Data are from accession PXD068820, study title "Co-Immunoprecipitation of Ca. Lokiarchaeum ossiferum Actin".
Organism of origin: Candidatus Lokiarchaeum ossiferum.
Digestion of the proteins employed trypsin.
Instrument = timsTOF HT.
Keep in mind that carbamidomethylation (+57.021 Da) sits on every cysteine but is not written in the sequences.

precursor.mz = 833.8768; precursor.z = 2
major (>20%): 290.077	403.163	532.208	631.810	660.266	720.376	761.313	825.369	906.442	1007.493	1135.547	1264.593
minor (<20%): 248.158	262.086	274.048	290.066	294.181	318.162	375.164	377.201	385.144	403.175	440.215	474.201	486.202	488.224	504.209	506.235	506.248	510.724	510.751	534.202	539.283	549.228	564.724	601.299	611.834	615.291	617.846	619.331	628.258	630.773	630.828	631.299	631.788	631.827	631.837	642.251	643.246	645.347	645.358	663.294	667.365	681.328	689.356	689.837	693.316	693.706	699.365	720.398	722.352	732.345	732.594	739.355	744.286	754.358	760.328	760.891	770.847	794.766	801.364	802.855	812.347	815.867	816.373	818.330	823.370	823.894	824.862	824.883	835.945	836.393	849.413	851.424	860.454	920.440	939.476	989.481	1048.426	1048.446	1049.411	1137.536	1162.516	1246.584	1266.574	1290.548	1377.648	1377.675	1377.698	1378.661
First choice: CEIEQTGETLEETK
Reliability: 99%
Calculated mass: 1665.7403 Da
Bond coverage: 11 of 13
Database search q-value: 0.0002
Organism: Candidatus Lokiarchaeum
Precursor neutral mass: 1665.739 Da
Order taken from the database: C1-E2, T13-K14
Fragment assignments: 248.158: y2, 377.201: y3, 506.248: y4, 619.331: y5, 720.376: y6, 849.413: y7, 906.442: y8, 1007.493: y9, 1135.547: y10, 1264.593: y11, 1377.675: y12, 290.077: b2, 403.163: b3, 532.208: b4, 660.266: b5, 761.313: b6, 818.330: b7, 1048.426: b9, 1290.548: b11, 989.481: y9-H2O, 1246.584: y11-H2O, 642.251: b5-H2O, 643.246: b5-NH3, 744.286: b6-NH3, 262.086: a2, 375.164: a3, 504.209: a4, 824.862: prec-H2O++, 825.369: prec-NH3++